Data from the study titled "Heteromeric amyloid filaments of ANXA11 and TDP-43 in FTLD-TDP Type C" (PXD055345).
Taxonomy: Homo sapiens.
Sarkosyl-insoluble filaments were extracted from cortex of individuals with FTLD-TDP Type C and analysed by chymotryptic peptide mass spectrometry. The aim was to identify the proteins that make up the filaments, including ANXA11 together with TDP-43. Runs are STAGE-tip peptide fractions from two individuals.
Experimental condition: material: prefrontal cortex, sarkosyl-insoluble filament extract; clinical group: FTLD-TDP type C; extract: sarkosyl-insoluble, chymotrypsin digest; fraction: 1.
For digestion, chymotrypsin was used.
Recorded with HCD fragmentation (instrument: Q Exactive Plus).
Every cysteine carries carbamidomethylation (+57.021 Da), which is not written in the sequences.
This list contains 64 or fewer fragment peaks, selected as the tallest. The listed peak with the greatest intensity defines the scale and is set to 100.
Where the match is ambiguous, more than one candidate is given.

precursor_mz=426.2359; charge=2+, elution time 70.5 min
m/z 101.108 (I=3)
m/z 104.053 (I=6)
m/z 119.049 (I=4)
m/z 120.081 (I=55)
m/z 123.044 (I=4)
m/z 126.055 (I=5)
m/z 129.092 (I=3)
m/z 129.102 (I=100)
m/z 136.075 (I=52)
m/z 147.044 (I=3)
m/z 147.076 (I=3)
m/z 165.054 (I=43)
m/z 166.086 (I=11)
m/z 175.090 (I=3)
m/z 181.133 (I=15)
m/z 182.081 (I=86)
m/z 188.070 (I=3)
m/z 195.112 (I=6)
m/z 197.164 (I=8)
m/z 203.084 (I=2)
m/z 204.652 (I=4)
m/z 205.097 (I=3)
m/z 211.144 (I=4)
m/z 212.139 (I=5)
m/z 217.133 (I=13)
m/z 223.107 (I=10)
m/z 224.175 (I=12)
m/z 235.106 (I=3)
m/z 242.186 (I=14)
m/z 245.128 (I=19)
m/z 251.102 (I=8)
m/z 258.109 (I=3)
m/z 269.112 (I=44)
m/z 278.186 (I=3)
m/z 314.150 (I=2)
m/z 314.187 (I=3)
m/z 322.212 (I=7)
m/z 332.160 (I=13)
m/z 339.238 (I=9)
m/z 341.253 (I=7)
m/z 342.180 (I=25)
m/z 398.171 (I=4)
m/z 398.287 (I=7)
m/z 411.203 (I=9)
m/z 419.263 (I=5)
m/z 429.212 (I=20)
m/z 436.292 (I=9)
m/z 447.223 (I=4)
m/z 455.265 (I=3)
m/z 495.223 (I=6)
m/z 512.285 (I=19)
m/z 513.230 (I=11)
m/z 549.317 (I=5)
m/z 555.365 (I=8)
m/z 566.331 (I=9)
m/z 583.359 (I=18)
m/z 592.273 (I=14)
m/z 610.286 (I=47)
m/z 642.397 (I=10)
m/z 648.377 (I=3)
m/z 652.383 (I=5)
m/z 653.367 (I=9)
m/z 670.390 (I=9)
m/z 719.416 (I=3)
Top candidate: KLPPFSY [confident, 99%]
Precursor mass error: -1.9 ppm
Bond coverage: 5 of 6
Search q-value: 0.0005
Protein: Peroxisomal multifunctional enzyme type 2 (HSD17B4, P51659)
Protein positions: 331-337
Species: Homo sapiens
Measured neutral mass: 850.457 Da
Termini: one end was not made by the enzyme
Ion assignments:
182.08: y1
269.11: y2
513.23: y4
610.29: y5
242.19: b2
339.24: b3
436.29: b4
583.36: b5
670.39: b6
251.10: y2-H2O
398.17: y3-H2O
495.22: y4-H2O
592.27: y5-H2O
224.18: b2-H2O
322.21: b3-NH3
419.26: b4-NH3
566.33: b5-NH3
652.38: b6-H2O
653.37: b6-NH3
101.11: a1
555.37: a5
642.40: a6
195.11: PP internal
211.14: LP internal
217.13: PF-CO internal
235.11: FS internal
245.13: PF internal
314.15: PFS-H2O internal
332.16: PFS internal
342.18: PPF internal
429.21: PPFS internal
455.27: LPPF internal
120.08: Imm-F
136.08: Imm-Y